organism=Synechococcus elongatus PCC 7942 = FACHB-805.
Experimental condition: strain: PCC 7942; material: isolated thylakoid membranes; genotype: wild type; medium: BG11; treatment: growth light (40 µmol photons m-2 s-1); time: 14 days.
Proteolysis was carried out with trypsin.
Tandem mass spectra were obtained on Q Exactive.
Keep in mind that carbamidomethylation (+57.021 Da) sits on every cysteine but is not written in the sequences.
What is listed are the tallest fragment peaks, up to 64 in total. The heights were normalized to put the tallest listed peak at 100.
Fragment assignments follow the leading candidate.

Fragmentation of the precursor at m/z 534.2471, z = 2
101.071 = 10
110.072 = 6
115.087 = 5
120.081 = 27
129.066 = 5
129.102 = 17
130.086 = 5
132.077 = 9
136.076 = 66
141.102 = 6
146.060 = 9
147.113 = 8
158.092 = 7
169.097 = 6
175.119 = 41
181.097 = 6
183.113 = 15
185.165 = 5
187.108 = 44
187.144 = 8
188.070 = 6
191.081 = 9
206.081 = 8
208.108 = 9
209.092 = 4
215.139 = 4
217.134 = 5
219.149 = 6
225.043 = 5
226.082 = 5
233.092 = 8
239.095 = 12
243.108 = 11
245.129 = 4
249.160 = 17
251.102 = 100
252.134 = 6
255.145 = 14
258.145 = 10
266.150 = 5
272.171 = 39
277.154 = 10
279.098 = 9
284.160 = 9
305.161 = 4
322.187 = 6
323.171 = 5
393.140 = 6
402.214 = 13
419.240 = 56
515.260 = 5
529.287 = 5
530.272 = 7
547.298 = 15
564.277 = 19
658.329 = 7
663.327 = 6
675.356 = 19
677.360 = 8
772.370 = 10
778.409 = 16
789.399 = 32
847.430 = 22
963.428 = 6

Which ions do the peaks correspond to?
y1 +R (175.12), y2 +F (322.19), y3 +P (419.24), y4 +Q (547.30), y5 +Q (675.36), y6 +N (789.40), b2 +DY (279.10), b3 +N (393.14), y1-NH3 (158.09), y2-NH3 (305.16), y3-NH3 (402.21), y4-H2O (529.29), y4-NH3 (530.27), y5-NH3 (658.33), y6-NH3 (772.37), a2 (251.10), internal PF-CO (217.13), internal NQ (243.11), internal PF (245.13), immonium Q (101.07), immonium F (120.08), immonium Y (136.08)

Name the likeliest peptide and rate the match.
DYNQQPFR (secure)

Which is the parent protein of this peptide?
PRC-barrel domain-containing protein (Synpcc7942_2044, Q31LJ5), residues 214 to 221.

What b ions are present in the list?
b2 and b3.